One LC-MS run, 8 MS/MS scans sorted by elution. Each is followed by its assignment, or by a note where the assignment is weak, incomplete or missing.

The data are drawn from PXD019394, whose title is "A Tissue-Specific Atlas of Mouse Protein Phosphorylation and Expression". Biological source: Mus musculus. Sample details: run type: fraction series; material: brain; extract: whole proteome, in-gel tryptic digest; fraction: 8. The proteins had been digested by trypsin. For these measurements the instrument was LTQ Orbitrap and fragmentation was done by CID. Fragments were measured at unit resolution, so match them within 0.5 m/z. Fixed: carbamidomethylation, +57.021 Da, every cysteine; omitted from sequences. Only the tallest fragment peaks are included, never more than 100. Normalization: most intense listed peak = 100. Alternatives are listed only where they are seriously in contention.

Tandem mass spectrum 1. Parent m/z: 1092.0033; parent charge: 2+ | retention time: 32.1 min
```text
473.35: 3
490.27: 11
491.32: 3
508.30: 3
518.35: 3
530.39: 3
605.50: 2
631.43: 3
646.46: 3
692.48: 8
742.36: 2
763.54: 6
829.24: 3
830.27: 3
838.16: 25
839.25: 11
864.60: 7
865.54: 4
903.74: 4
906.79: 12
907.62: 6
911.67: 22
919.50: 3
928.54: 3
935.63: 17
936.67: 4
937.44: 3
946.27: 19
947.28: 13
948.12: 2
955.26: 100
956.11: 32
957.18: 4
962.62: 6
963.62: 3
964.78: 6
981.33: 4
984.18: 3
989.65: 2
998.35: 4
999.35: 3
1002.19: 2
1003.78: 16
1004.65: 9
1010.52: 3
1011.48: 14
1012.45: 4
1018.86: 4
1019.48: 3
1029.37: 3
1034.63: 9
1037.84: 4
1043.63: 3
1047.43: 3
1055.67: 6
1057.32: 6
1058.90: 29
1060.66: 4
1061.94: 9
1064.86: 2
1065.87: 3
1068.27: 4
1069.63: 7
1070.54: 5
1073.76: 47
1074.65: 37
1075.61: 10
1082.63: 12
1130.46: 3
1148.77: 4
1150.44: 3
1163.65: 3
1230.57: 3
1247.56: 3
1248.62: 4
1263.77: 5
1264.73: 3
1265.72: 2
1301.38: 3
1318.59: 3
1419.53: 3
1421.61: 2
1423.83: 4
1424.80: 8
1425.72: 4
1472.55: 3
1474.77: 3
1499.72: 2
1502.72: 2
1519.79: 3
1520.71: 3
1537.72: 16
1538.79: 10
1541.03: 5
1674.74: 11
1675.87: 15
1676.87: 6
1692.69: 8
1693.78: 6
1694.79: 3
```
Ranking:
1. WSPHHNCTQVATASDTTLR via the M+1 peak (prob. 90%)
Source protein: EARP and GARP complex-interacting protein 1 (Eipr1, Q8K0G5) | Organism: Mus musculus | Observed mass: 2181.992 Da (M+1 peak) | Order taken from the database: W1-S2, N6-C7, T8-Q9, S14-D15, T16-R19
Ion assignments: 490.27 y4; 692.48 y6; 935.63 y9; 1034.63 y10; 1537.72 y14; 1674.74 y15; 838.16 y15^2; 906.79 y16^2; 955.26 y17^2; 508.30 b4; 919.50 b7; 1247.56 b10; 1318.59 b11; 1419.53 b12; 1692.69 b15; 473.35 y4-NH3; 1519.79 y14-H2O; 742.36 b6-NH3; 1130.46 b9-H2O; 1230.57 b10-NH3; 1472.55 b13-H2O; 1082.63 prec-H2O^2; 491.32 y4+i; 936.67 y9+i; 1538.79 y14+i; 1693.78 b15+i

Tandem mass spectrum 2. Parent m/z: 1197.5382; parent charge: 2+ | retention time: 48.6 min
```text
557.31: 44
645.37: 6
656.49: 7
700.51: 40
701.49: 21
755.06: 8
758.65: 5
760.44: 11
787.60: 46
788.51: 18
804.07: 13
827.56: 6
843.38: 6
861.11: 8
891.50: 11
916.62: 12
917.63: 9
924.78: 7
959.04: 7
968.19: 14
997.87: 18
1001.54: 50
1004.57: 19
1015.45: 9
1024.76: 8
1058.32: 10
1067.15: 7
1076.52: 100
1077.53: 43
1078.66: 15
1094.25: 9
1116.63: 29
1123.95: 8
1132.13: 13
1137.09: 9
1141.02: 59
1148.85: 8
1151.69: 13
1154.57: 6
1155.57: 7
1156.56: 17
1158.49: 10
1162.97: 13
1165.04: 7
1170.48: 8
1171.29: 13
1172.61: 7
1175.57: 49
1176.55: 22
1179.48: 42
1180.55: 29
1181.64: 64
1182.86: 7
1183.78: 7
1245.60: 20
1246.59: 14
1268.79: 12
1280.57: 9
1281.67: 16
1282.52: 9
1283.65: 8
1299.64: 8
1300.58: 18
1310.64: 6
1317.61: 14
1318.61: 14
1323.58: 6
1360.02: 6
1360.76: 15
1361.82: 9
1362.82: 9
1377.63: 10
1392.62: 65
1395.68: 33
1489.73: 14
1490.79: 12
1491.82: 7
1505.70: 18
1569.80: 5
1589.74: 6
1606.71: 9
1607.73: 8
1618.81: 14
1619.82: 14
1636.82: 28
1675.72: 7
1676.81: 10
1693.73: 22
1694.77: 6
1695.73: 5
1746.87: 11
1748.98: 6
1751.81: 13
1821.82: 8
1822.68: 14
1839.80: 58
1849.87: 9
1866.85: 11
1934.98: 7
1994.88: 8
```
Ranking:
1. EDTLSTGAEENAVCESPVETVR via the M+1 peak (prob. 90%)
Source protein: Breast carcinoma-amplified sequence 1 homolog (Bcas1, Q80YN3) | Organism: Mus musculus | Observed mass: 2393.062 Da (M+1 peak) | Order taken from the database: E1-T3, S5-T6, G7-A8, N11-A12, P17-R22
Ion assignments: 700.51 y6; 787.60 y7; 916.62 y8; 1076.52 y9; 1175.57 y10; 1360.76 y12; 1489.73 y13; 1618.81 y14; 1746.87 y16; 1934.98 y18; 968.19 y18^2; 1024.76 y19^2; 1317.61 b13; 1606.71 b15; 1693.73 b16; 1158.49 y10-NH3; 959.04 y18-H2O^2; 1015.45 b10-H2O; 1299.64 b13-H2O; 1300.58 b13-NH3; 1589.74 b15-NH3; 1675.72 b16-H2O; 701.49 y6+i; 788.51 y7+i; 1077.53 y9+i; 1176.55 y10+i; 1318.61 b13+i; 1361.82 y12+i; 1490.79 y13+i; 1607.73 b15+i; 1619.82 y14+i; 1694.77 b16+i

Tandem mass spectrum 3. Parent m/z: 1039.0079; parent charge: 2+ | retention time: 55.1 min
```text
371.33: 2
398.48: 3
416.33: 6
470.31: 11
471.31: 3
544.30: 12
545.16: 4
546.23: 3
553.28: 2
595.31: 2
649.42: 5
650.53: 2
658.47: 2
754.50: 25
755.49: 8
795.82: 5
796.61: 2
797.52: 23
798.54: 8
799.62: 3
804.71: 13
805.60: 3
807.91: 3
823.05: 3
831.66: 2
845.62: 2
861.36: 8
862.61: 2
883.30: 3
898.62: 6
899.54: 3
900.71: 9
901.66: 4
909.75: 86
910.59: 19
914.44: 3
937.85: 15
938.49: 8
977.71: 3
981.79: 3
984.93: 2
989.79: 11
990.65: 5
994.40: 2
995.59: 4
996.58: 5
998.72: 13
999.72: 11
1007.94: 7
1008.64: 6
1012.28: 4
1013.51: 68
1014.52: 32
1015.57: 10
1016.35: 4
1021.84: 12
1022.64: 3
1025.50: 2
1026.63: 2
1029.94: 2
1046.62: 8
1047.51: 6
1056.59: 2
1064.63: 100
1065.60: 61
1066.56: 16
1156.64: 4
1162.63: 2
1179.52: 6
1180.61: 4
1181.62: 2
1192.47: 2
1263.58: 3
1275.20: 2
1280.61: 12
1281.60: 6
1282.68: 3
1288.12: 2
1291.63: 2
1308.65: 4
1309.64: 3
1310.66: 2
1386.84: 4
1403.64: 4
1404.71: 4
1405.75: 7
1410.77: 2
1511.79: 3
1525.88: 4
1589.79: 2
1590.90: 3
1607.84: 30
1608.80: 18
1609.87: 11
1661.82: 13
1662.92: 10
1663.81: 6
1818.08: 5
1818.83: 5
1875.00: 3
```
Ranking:
1. VCPLPTTEDPGLPFHPN(deam)GK (prob. 95%)
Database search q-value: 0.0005 | Source protein: LanC-like protein 2 (Lancl2, Q9JJK2) | Organism: Mus musculus | Observed mass: 2076.001 Da | Order taken from the database: P5-T7, P10-L12, P13-F14, P16-K19
Ion assignments: 416.33 y4; 553.28 y5; 797.52 y7; 1064.63 y10; 1308.65 y12; 1607.84 y15; 804.71 y15^2; 861.36 y16^2; 1818.08 y17; 909.75 y17^2; 989.79 y18^2; 470.31 b4; 898.62 b8; 1013.51 b9; 1280.61 b12; 1661.82 b15; 1046.62 y10-H2O; 1162.63 y11-NH3; 1291.63 y12-NH3; 1589.79 y15-H2O; 900.71 y17-H2O^2; 995.59 b9-H2O; 471.31 b4+i; 798.54 y7+i; 899.54 b8+i; 1014.52 b9+i; 1065.60 y10+i; 1281.60 b12+i; 1309.64 y12+i; 1608.80 y15+i; 1662.92 b15+i

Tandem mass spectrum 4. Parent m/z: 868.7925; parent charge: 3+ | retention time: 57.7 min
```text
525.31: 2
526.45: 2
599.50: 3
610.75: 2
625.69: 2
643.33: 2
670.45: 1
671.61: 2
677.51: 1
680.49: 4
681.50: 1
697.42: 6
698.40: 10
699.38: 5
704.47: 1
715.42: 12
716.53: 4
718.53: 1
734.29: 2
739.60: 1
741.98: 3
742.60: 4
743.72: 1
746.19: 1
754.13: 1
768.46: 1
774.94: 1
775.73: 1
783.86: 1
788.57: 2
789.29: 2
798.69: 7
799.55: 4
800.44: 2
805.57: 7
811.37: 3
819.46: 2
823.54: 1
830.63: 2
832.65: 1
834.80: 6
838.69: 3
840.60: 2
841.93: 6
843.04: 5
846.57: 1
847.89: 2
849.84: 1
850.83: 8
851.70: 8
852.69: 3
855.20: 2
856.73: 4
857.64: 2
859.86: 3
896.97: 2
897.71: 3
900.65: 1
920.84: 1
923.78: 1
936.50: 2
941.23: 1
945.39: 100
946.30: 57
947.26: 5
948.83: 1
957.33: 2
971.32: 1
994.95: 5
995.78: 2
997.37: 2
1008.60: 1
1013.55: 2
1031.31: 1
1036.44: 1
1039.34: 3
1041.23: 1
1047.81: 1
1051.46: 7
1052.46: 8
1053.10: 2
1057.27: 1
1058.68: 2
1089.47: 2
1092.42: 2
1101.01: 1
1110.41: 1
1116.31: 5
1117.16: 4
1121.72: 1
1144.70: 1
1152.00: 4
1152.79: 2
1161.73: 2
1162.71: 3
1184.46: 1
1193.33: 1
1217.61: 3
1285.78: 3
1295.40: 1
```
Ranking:
1. ATEAENVPPVIPTPHHYLLSVYR via the M+1 peak (prob. 98%)
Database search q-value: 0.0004 | Source protein: AP-3 complex subunit mu-2 (Ap3m2, Q8R2R9) | Organism: Mus musculus | Observed mass: 2603.356 Da (M+1 peak) | Order taken from the database: A1-A4, E5-V7, P8-I11, P12-R23
Ion assignments: 741.98 y12^2; 945.39 y16^2; 1116.31 y19^2; 715.42 b7; 698.40 b7-NH3; 699.38 b7-NH3+i; 716.53 b7+i

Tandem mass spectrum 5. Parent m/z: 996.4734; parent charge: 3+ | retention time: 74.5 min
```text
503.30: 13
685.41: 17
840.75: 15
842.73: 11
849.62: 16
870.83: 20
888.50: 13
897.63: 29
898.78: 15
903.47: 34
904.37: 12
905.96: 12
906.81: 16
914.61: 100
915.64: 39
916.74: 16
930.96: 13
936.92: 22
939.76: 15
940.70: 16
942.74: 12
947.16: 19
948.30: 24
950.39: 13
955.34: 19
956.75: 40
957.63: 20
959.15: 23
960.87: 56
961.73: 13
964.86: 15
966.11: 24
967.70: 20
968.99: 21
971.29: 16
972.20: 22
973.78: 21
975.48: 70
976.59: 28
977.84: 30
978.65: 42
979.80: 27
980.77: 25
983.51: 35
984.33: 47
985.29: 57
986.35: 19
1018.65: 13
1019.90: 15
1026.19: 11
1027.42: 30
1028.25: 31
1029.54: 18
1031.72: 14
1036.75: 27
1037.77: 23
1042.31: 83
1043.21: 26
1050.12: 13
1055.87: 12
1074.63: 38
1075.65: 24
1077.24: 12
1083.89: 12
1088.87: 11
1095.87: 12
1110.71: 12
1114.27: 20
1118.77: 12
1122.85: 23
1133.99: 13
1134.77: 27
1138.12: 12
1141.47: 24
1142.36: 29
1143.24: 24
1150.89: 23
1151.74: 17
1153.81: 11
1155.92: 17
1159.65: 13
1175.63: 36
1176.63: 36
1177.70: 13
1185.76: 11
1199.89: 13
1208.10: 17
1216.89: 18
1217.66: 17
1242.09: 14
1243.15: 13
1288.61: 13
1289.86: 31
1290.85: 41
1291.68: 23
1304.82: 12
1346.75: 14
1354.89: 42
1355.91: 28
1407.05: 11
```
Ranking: unidentified
Observed mass: 2986.398 Da

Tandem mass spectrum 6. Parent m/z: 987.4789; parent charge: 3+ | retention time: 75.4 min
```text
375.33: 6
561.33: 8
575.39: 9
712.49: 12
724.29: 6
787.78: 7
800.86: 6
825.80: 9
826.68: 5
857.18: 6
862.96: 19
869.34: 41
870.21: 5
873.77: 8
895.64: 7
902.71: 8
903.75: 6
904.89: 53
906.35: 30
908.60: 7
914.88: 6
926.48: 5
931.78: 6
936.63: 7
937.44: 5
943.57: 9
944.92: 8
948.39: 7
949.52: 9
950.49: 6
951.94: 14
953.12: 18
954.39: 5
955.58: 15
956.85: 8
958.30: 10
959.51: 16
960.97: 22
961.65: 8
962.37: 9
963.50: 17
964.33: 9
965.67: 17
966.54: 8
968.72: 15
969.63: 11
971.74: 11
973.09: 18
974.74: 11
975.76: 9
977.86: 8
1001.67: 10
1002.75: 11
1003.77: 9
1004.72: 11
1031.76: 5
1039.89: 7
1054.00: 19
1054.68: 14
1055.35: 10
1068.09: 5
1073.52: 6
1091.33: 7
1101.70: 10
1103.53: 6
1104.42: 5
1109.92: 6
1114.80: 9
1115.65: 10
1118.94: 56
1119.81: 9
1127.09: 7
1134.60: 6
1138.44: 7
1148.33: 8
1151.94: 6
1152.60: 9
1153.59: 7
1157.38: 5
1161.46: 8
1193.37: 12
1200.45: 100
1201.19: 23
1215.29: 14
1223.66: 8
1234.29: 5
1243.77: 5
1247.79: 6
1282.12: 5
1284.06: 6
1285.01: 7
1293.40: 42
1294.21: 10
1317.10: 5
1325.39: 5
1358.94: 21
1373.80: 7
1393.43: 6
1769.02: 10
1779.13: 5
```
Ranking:
1. DQMWYEDALASNHAIILYLHGNAGTR via the M+1 peak (prob. 75%)
2. DQMWYEDALASN(deam)HAIILYLHGNAGTR (prob. 20%)
Source protein: Lysophosphatidylserine lipase ABHD12 (Abhd12, Q99LR1) | Organism: Mus musculus | Observed mass: 2959.415 Da (M+1 peak)
Ion assignments under the best match: 575.39 y6; 712.49 y7; 1101.70 y10; 825.80 y15^2; 869.34 y16^2; 904.89 y17^2; 960.97 y18^2; 1054.00 y20^2; 1118.94 y21^2; 1200.45 y22^2; 1293.40 y23^2; 1358.94 y24^2; 906.35 y24^3; 375.33 b3; 561.33 b4; 724.29 b5; 1152.60 b9; 1223.66 b10; 1068.09 b18^2; 1193.37 b20^2; 1393.43 b25^2; 1115.65 b19-H2O^2; 1153.59 b9+i

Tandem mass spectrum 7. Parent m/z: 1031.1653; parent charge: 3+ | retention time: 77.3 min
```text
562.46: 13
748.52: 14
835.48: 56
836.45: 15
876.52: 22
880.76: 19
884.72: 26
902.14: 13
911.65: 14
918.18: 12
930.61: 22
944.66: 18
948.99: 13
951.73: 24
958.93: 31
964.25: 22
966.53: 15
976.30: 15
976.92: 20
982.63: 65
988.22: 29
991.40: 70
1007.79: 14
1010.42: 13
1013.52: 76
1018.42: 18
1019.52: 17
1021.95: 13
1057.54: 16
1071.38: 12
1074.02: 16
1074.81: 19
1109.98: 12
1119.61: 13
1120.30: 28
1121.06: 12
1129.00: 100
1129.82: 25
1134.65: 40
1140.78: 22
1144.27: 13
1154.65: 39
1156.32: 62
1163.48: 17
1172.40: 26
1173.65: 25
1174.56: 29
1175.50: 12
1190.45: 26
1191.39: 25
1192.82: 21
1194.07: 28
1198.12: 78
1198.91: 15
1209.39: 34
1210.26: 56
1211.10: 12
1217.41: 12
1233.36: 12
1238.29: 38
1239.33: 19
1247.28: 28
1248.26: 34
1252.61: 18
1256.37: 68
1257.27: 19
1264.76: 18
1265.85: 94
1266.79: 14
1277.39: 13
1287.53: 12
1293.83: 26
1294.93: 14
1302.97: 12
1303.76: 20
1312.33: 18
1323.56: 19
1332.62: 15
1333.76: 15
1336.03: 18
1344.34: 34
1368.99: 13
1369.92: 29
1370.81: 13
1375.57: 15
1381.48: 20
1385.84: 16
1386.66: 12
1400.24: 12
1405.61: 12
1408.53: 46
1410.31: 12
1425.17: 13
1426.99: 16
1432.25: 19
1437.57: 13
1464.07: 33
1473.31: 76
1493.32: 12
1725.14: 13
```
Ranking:
1. EIVQ(deam)QLIDEYHAATRPDYISWGTQEQ (prob. 25%)
2. EIVQQLIDEYHAATR(cit)PDYISWGTQEQ (prob. 25%)
3. EIVQQ(deam)LIDEYHAATRPDYISWGTQEQ (prob. 25%)
Observed mass: 3090.474 Da
Ion assignments under the best match: 748.52 y6; 835.48 y7; 1323.56 y11; 930.61 y16^2; 1190.45 y20^2; 1247.28 y21^2; 1375.57 y23^2; 1425.17 y24^2; 991.40 b17^2; 1129.00 b19^2; 1265.85 b21^2; 1408.53 b24^2; 1473.31 b25^2; 836.45 y7+i

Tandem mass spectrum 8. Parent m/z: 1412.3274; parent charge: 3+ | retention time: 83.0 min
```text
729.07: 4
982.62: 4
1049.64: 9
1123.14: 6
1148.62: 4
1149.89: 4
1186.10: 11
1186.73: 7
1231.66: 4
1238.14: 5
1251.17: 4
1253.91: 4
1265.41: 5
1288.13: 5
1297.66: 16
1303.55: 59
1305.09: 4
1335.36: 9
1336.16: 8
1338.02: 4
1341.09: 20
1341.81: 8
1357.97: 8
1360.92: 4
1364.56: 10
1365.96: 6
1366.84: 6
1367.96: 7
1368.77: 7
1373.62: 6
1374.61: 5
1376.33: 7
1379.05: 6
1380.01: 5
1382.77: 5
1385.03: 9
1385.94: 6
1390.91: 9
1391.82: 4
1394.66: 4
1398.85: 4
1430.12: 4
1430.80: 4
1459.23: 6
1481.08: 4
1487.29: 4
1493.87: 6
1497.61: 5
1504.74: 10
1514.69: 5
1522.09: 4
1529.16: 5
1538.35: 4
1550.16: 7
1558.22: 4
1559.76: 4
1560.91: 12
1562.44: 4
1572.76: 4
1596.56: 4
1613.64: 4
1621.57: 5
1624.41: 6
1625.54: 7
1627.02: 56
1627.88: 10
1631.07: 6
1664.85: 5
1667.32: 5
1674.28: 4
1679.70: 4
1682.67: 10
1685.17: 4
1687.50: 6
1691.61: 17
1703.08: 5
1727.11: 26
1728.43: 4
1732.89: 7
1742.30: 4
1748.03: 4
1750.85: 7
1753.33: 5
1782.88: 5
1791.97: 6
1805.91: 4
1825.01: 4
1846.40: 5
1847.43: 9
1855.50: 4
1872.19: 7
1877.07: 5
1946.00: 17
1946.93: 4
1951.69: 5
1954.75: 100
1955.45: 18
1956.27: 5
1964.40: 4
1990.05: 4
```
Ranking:
1. AAALPTQEAEPQEEAEVVHEDN(deam)EWGIELVSEVSEEELK (prob. 50%)
2. AAALPTQEAEPQEEAEVVHEDNEWGIELVSEVSEEELK via the M+1 peak (prob. 20%)
3. AAALPTQEAEPQ(deam)EEAEVVHEDNEWGIELVSEVSEEELK (prob. 5%)
Observed mass: 4233.960 Da
Ion assignments under the best match: 1049.64 y9; 1148.62 y10; 1390.91 y12; 1560.91 y14; 1186.73 y20^2; 1627.02 y28^2; 1691.61 y29^2; 1727.11 y30^2; 1791.97 y31^2; 1954.75 y34^2; 1303.55 y34^3; 982.62 b10; 1123.14 b21^2; 1946.00 y34-H2O^2; 1391.82 y12+i